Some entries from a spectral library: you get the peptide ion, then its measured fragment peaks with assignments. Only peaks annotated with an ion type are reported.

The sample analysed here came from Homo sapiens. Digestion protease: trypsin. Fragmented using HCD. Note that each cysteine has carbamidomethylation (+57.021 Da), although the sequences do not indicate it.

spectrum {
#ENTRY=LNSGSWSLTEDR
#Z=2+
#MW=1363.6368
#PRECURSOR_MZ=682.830
158.0935 4% [y1-NH3], 159.0928 12% [Imm-W], 174.0887 3% [int NS-CO], 175.1202 48% [y1], 184.0730 3% [int NS-H2O], 200.1407 4% [a2], 202.0836 10% [int NS], 211.1089 25% [b2-NH3]
214.0839 5% [int SGS-H2O], 228.1357 31% [b2], 232.0939 3% [int SGS], 241.0944 3% [int NSG-H2O], 259.1061 3% [int NSG], 273.1208 4% [y2-NH3], 290.1479 36% [y2], 297.1579 5% [b3-H2O]
298.1413 6% [b3-NH3], 315.1686 7% [b3], 355.1638 3% [b4-NH3], 419.1909 10% [y3], 503.2134 4% [y4-NH3], 520.2400 45% [y4], 615.3160 3% [y5-H2O], 633.3250 37% [y5]
702.3464 7% [y6-H2O], 720.3569 100% [y6], 888.4288 4% [y7-H2O], 889.4138 4% [y7-NH3], 906.4375 51% [y7], 975.4623 3% [y8-H2O], 993.4705 24% [y8], 1032.4875 4% [y9-H2O]
1050.4916 33% [y9], 1119.5166 8% [y10-H2O], 1137.5247 54% [y10], 1251.5629 4% [y11]
}
Est. probability: 0.99

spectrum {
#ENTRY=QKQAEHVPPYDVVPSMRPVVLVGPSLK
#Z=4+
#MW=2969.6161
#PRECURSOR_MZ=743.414
110.0717 3% [Imm-H], 129.1027 5% [y1-H2O], 136.0760 4% [Imm-Y], 147.1130 3% [y1], 239.1507 4% [b2-H2O], 240.1344 3% [b2-NH3], 352.6773 4% [b6-H2O++], 353.1714 4% [b6-NH3++]
361.6829 2% [b6++], 376.1494 3% [int PYD], 402.2123 6% [b7-H2O++], 402.7089 5% [b7-NH3++], 411.2171 2% [b7++], 444.2838 2% [y4], 450.7382 2% [b8-H2O++], 473.2037 8% [int PPYD]
475.2198 2% [int PYDV], 493.9636 3% [y14+++], 501.3048 6% [y5], 600.3741 2% [y6], 638.8032 8% [b11-NH3++], 671.3419 4% [int PPYDVV], 685.0563 4% [y19+++], 687.8415 2% [b12-H2O++]
688.3375 7% [b12-NH3++], 696.8510 2% [b12++], 704.3447 3% [b6-H2O], 705.3339 6% [b6-NH3], 717.4071 100% [y20+++], 722.3594 4% [b6], 737.8754 3% [b13-NH3++], 738.9081 4% [precursor-H2O++++]
739.1591 12% [precursor-NH3++++], 739.4091 12% [precursor-NH3++++ isotope], 740.4398 44% [y14++], 786.3901 2% [b14-NH3++], 789.9744 8% [y15++], 793.4336 2% [a7], 803.4175 21% [b7-H2O], 804.4053 30% [b7-NH3]
821.4278 15% [b7], 839.5083 7% [y16++], 897.0229 9% [y17++], 978.5549 5% [y18++], 1008.6459 2% [y10], 1027.0834 12% [y19++], 1075.6083 24% [y20++], 1479.8728 3% [y14]
}
Est. probability: 0.99

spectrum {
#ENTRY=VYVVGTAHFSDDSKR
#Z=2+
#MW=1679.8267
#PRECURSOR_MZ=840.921
110.0720 5% [Imm-H], 136.0757 32% [Imm-Y], 158.0922 2% [y1-NH3], 175.1190 29% [y1], 235.1441 71% [a2], 263.1388 100% [b2], 362.2070 44% [b3], 367.1734 2% [int GTAH]
390.2458 48% [y3], 419.2296 3% [int YVVG], 461.2776 4% [b4], 496.2328 9% [y8++], 505.2731 37% [y4], 531.7500 3% [y9++], 582.2764 7% [y10++], 601.7824 3% [y11-H2O++]
602.2916 2% [y5-H2O], 610.7871 13% [y11++], 620.3016 5% [y5], 651.3148 2% [y12-H2O++], 651.8113 5% [y12-NH3++], 660.3201 16% [y12++], 660.8217 20% [y12++ isotope], 672.3728 5% [b7-H2O]
707.3303 29% [y6], 709.8557 11% [y13++], 710.3564 12% [y13++ isotope], 791.3876 6% [y14++], 827.4392 7% [b8], 854.3995 40% [y7], 973.4473 5% [y8-H2O], 991.4573 55% [y8]
1062.4971 30% [y9], 1145.5247 5% [y10-H2O], 1163.5397 12% [y10], 1176.5620 6% [b11], 1202.5658 8% [y11-H2O], 1220.5674 56% [y11], 1291.5994 6% [b12], 1301.6190 6% [y12-H2O]
1302.6030 4% [y12-NH3], 1319.6332 31% [y12], 1418.7035 8% [y13], 1419.7089 8% [y13 isotope]
}
Est. probability: 0.99

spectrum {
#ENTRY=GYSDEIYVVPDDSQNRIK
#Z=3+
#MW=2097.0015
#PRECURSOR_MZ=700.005
102.0552 4% [Imm-E], 129.1024 27% [y1-H2O], 130.0863 7% [y1-NH3], 136.0757 95% [Imm-Y], 147.1125 20% [y1], 193.0973 97% [a2], 203.0655 14% [int SD], 215.1392 7% [int EI-CO]
221.0915 28% [b2], 235.1442 18% [int YV-CO], 243.1337 5% [int EI], 245.0757 7% [int DE], 263.1392 30% [int YV], 277.1537 18% [int IY], 308.1239 7% [b3], 332.1094 21% [int SDE]
358.1609 4% [int DEI], 376.2223 7% [int IYV], 423.1567 4% [b4], 536.7728 77% [y9++], 586.3042 15% [y10++], 717.3708 26% [y12++], 745.4265 15% [y6], 773.9083 4% [y13++]
860.4457 15% [y7], 939.4630 7% [y16++], 975.4846 5% [y8], 1072.5371 100% [y9], 1270.6655 4% [y11]
}
Est. probability: 0.90

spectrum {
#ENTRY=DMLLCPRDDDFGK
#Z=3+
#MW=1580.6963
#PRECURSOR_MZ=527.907
104.0530 9% [Imm-M], 120.0809 26% [Imm-F], 129.1023 57% [y1-H2O], 130.0862 24% [y1-NH3], 133.0432 12% [Imm-C(cam)], 147.1129 38% [y1], 186.1237 9% [y2-H2O], 187.1086 4% [y2-NH3]
199.1808 19% [int LL-CO], 204.1345 44% [y2], 219.0798 100% [a2], 227.1752 4% [int LL], 229.0633 4% [b2-H2O], 247.0750 39% [b2], 274.1212 7% [int LC], 351.2023 36% [y3]
360.1606 4% [b3], 466.2319 4% [y4], 475.2225 8% [y8++], 546.7249 4% [y9-NH3++], 555.2377 34% [y9++], 599.2395 4% [int PRDDD], 611.7803 60% [y10++], 668.3213 63% [y11++]
949.4370 23% [y8], 1109.4611 13% [y9]
}
Est. probability: 0.99